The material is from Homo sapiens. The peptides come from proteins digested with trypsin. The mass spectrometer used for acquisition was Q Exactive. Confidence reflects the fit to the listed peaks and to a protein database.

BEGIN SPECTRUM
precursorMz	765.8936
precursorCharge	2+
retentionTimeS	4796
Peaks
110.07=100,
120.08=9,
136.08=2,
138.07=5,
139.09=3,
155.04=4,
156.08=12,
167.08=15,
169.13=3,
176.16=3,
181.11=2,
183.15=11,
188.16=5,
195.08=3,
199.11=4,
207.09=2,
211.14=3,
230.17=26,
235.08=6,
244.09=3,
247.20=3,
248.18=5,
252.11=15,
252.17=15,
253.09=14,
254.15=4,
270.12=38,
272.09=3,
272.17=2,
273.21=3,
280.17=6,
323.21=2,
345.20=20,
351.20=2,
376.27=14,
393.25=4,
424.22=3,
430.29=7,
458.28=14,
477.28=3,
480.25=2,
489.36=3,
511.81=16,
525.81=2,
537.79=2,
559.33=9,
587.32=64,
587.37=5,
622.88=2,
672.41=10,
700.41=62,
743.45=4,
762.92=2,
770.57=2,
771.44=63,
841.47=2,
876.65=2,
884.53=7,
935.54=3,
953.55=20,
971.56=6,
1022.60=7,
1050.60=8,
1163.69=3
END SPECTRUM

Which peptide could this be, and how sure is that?
[+229.1629]-DLELALS[+79.9663]PIHN [99%]

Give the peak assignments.
270.12: y2 | 480.25: y4 | 345.20: b1 | 458.28: b2 | 587.32: b3 | 700.41: b4 | 771.44: b5 | 884.53: b6 | 252.11: y2-H2O | 253.09: y2-NH3 | 953.55: b7-H3PO4 | 1050.60: b8-H3PO4 | 1163.69: b9-H3PO4 | 430.29: a2 | 559.33: a3 | 672.41: a4 | 743.45: a5 | 183.15: int. PI-CO | 211.14: int. PI | 110.07: imm H | 230.17: cleaved tag

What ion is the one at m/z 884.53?
m/z 884.53 is labelled b6, which refers to the first 6 residues (DLELAL), charge 1+.

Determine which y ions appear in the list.
y2 and y4.

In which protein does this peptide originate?
Serine/threonine-protein kinase greatwall (MASTL, Q96GX5), residues 364 to 374.

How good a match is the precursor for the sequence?
+2.1 ppm, based on a calculated m/z of 765.8920.